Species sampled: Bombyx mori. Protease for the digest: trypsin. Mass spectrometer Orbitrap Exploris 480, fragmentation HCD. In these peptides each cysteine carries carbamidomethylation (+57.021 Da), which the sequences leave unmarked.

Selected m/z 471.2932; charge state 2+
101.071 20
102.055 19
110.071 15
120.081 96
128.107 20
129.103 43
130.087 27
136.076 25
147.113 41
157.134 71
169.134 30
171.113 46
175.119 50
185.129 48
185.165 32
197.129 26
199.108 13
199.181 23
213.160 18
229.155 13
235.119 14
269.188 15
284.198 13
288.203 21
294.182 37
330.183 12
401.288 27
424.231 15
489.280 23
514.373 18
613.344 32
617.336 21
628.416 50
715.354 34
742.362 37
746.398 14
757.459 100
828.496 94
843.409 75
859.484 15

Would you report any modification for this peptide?
No, nothing to report.

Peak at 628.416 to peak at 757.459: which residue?
Observed 129.043, residue mass 129.043, matched to glutamate (E).

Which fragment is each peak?
102.055 imm. E | 157.134 a2 | 175.119 y1 | 185.129 b2 | 288.203 y2 | 401.288 y3 | 514.373 y4 | 628.416 y5 | 757.459 y6 | 828.496 y7

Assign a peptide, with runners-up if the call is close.
LAENLILR
Match probability: 0.99
Other possibilities: nothing close

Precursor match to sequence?
Error in ppm: +1.4 (calculated m/z 471.2926).

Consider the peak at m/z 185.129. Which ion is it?
The identity of the m/z 185.129 peak is b2: the first 2 residues (LA), charge 1+.